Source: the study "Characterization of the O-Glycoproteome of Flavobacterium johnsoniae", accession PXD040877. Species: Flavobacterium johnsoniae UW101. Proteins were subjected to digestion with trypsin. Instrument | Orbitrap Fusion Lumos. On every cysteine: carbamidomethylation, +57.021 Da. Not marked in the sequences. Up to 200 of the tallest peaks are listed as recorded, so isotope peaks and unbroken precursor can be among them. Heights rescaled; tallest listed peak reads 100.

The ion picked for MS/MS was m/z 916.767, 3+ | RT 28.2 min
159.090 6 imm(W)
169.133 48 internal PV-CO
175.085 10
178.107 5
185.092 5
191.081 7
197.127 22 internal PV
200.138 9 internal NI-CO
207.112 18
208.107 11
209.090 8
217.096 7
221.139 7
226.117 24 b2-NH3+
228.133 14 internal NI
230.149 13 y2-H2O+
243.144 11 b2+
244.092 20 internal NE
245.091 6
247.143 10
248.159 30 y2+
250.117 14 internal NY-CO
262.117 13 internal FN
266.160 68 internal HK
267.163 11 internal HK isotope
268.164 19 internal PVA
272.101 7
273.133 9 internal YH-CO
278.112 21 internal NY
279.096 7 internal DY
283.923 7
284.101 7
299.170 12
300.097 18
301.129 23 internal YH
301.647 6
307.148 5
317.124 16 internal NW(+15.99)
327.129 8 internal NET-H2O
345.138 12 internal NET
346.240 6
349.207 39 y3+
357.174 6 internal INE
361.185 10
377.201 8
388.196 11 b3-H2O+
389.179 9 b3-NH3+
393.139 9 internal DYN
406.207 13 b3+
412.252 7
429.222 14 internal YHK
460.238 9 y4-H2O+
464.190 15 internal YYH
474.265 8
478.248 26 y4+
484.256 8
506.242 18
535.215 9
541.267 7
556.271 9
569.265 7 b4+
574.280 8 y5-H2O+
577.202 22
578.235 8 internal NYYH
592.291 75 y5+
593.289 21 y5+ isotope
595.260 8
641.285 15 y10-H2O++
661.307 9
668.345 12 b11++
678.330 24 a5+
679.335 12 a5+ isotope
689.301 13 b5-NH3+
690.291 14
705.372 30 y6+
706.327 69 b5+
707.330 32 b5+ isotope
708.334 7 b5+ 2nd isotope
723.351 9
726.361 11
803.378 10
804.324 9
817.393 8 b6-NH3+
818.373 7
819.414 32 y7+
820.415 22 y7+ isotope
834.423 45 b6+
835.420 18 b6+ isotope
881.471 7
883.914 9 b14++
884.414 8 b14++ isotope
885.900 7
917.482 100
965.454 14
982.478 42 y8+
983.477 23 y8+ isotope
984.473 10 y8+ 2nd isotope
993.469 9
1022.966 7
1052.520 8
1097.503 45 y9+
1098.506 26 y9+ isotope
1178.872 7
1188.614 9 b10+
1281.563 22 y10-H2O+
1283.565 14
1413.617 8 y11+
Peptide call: KNYYHKPVASFNW(+15.99)DYNINETTK (0.70)